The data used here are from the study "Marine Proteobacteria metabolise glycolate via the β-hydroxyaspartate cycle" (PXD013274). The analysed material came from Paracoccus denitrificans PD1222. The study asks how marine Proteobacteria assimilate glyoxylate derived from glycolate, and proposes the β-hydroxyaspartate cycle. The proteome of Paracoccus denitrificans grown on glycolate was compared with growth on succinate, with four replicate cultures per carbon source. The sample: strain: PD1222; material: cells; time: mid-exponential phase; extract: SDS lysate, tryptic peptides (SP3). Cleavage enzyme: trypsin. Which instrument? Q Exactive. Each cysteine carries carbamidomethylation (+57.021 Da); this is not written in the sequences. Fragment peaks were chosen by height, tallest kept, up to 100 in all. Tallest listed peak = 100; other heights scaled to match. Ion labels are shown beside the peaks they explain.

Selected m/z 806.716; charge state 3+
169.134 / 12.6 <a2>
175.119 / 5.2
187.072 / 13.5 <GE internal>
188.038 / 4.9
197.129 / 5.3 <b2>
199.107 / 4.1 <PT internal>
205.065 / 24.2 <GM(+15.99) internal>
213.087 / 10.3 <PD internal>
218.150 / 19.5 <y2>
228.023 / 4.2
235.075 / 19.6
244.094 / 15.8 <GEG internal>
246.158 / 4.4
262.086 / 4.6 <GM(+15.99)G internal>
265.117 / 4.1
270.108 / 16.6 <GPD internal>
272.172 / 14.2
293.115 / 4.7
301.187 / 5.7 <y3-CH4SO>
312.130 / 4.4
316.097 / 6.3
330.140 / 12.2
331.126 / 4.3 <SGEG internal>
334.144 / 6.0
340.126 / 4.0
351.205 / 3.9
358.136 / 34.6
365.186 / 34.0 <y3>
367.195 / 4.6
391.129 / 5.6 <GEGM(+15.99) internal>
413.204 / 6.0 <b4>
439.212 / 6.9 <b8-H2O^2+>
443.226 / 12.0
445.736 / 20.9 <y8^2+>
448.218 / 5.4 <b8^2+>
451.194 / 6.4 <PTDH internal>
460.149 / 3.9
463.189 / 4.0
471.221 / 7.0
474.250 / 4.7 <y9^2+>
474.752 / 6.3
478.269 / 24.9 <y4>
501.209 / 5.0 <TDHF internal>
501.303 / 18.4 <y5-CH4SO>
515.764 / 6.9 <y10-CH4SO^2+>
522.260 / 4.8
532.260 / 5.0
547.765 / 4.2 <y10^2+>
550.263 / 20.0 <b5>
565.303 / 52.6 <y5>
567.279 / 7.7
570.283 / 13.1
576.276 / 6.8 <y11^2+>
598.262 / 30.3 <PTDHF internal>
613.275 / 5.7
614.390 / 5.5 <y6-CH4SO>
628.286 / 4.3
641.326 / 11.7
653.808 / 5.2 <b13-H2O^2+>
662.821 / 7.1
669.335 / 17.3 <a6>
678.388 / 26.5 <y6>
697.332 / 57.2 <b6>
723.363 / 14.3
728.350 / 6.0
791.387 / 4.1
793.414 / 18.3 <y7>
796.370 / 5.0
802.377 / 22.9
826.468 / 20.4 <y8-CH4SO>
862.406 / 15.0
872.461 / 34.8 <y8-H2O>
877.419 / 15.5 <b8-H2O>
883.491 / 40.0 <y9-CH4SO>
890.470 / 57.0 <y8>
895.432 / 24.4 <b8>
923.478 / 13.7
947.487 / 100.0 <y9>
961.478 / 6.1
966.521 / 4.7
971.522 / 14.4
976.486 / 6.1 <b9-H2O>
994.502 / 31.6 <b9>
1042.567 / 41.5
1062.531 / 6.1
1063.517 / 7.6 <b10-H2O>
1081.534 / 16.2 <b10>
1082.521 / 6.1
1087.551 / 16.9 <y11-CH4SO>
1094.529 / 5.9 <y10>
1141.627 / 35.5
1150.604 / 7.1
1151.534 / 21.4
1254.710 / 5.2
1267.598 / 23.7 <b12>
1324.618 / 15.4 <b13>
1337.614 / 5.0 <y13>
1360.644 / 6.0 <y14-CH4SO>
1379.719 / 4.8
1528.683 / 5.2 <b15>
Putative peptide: VPTDHFPTVSGEGM(+15.99)GPDLSLM(+15.99)AK
Confidence: secure
PTMs: oxidation on M14 and oxidation on M21 | Intensity explained: 67% | Bonds covered: 17 of 22 | Neutral mass: 2417.126 Da | Order not fixed by the main ion series: V1-P2, T3-D4, P7-T8, G11-E12, A22-K23
Likely also present: SM(+15.99)VENLTVGVSEGFK (2+), giving 235.08 = b2 | 334.14 = b3 | 351.21 = y3 | 463.19 = b4 | 567.28 = y5 | 723.36 = y7